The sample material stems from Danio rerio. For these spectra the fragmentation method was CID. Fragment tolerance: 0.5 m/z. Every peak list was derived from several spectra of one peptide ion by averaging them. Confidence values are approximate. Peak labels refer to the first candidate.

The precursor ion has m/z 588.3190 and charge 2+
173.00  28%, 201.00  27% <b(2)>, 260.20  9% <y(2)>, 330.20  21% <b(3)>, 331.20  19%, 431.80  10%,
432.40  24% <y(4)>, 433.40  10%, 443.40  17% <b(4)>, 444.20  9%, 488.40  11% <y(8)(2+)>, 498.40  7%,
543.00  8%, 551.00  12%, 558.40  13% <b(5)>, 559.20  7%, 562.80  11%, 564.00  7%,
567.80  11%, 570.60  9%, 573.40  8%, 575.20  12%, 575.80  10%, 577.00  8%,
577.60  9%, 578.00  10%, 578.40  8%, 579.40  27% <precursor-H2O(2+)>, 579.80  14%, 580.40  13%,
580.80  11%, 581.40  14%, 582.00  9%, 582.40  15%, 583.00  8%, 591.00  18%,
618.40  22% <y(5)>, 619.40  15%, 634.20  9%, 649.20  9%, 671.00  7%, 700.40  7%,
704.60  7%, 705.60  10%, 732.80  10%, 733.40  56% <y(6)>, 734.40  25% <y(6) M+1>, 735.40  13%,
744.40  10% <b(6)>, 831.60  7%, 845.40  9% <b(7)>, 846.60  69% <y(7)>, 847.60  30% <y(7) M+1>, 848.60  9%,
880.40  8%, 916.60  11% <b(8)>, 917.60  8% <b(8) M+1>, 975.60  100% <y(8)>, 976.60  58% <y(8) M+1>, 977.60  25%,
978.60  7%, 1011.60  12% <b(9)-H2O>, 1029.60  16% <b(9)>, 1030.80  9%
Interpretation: SLELDWTALK
ID confidence: 0.99
PTMs: none | Monoisotopic mass: 1174.6234 Da | Matched intensity: 55% | Bond coverage: 8 of 9